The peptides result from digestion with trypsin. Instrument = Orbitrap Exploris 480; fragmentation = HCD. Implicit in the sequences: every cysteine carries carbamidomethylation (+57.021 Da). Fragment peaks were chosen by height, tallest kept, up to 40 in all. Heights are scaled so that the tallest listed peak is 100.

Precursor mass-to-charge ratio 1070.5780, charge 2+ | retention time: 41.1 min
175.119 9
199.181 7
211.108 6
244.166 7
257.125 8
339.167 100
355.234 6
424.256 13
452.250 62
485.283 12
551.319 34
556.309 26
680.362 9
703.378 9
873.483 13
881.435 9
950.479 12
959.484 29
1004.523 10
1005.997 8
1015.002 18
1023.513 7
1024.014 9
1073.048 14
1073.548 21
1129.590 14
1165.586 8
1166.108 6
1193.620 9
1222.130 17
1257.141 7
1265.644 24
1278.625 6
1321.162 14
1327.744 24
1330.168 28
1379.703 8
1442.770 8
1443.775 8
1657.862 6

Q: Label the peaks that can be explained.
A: {"y2": 244.166, "y5": 556.309, "y6": 703.378, "y8": 873.483, "y9": 1004.523, "y12": 1327.744, "y13": 1442.770, "y15": 1657.862, "b3": 355.234, "a2": 199.181, "y13+i": 1443.775}

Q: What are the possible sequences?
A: LLQQSQDPLLMGLFPTNPK
Estimated confidence: almost certain, 99%

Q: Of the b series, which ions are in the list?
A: b3.